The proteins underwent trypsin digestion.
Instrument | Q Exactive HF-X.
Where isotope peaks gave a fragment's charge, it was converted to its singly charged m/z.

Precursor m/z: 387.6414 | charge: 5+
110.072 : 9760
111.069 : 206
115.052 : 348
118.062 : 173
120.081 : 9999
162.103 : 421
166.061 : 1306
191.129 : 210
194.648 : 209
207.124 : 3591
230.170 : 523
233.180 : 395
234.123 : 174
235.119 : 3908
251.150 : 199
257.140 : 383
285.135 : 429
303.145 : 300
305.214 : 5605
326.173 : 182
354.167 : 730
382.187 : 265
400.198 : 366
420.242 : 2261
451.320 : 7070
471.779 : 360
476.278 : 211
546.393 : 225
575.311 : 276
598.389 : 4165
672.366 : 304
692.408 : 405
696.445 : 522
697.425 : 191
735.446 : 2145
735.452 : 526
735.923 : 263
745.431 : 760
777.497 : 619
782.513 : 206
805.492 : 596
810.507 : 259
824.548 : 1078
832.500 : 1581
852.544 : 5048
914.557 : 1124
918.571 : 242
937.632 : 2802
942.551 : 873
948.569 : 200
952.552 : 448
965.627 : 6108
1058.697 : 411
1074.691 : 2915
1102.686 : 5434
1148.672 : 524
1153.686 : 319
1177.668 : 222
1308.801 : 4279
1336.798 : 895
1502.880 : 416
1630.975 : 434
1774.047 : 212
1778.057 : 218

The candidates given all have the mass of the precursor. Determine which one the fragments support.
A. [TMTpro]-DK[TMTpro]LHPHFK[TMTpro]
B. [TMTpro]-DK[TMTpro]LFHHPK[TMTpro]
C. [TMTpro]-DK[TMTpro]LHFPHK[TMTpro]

[TMTpro]-DK[TMTpro]LHPHFK[TMTpro], labeled A.

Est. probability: 99%
Annotated peaks: 110.072 [imm. H], 120.081 [imm. F], 207.124 [HP-CO internal], 235.119 [HP internal], 251.150 [LH internal], 257.140 [HF-CO internal], 285.135 [HF internal], 305.214 [cleaved tag], 382.187 [PHF internal], 420.242 [b1], 451.320 [y1], 546.393 [K[TMTpro]L internal], 598.389 [y2], 735.446 [y3], 824.548 [a2], 832.500 [y4], 852.544 [b2], 937.632 [a3], 965.627 [b3], 1074.691 [a4], 1102.686 [b4], 1308.801 [a6], 1336.798 [b6]